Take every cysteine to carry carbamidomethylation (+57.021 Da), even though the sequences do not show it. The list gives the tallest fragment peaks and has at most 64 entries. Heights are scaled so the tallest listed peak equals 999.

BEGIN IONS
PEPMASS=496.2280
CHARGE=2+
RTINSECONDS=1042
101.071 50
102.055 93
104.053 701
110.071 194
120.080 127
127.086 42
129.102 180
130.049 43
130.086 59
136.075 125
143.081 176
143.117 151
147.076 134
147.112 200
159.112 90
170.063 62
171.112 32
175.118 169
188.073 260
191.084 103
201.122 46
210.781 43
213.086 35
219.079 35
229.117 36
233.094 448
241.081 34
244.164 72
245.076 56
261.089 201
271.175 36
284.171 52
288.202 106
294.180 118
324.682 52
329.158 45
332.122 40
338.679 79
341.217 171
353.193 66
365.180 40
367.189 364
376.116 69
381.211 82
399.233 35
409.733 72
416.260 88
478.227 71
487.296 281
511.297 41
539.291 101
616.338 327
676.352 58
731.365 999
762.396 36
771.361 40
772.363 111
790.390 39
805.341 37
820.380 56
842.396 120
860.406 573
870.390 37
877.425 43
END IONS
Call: MEDEAQLR
Match confidence: 99%
Formula: C39H66N12O16S
Share of listed intensity explained: 51%
Source protein: Myosin-9-like (LOC116295300, A0A6P8I228)
Protein positions: 1454-1461
Order taken from the database: none
Annotated peaks:
- Imm-Q, 101.071
- Imm-E, 102.055
- Imm-M, 104.053
- y1, 175.118
- a2, 233.094
- int(ED), 245.076
- b2, 261.089
- y2-NH3, 271.175
- y2, 288.202
- b3, 376.116
- y3-NH3, 399.233
- y3, 416.260
- y4, 487.296
- y5, 616.338
- y6, 731.365
- y7-H2O, 842.396
- y7, 860.406

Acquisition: Species sampled: Actinia fragacea. Recorded for this sample: extract: SDT buffer protein extract, trypsin digest. Protein cleavage by trypsin. The measurements used Q Exactive HF as the mass spectrometer and HCD for fragmentation.